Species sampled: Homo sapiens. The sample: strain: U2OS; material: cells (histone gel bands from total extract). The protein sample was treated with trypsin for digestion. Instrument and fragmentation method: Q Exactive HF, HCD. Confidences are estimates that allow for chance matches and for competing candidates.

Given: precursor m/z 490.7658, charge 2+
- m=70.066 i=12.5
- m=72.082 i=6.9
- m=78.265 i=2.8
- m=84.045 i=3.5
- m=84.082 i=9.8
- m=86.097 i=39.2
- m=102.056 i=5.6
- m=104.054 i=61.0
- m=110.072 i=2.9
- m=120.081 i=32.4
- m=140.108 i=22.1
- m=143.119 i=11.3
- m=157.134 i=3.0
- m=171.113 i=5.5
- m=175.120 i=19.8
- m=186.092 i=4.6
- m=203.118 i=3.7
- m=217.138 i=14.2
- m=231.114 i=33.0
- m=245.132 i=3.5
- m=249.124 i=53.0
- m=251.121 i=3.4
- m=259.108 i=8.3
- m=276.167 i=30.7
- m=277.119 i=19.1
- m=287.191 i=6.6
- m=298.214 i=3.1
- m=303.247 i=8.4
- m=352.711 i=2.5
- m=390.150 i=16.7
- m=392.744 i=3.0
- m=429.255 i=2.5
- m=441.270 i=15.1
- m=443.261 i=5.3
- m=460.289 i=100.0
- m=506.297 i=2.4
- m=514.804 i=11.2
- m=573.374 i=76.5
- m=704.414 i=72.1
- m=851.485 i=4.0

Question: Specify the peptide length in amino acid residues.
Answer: Residues: 7.

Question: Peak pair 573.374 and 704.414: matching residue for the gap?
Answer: The gap amounts to 131.040; the matching residue is methionine (M) at residue mass 131.040.

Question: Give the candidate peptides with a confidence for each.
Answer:
#1 EFMIK[+56.0262]TR | 90%

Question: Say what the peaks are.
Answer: {"460.289": "y3", "573.374": "y4", "704.414": "y5", "104.054": "immonium M", "249.124": "a2", "86.097": "immonium L/I", "120.081": "immonium F", "276.167": "y2", "175.120": "y1", "277.119": "b2", "390.150": "b3-H2O", "217.138": "int(MI-CO)", "259.108": "b2-H2O", "287.191": "y4++", "102.056": "a1", "443.261": "y3-NH3", "851.485": "y6", "84.045": "immonium E-H2O", "245.132": "int(MI)", "298.214": "int(IK[+56.0262])", "352.711": "y5++", "429.255": "int(MIK[+56.0262])"}

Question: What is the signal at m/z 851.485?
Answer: At m/z 851.485: y6, corresponding to the last 6 residues (FMIKTR), charge 1+.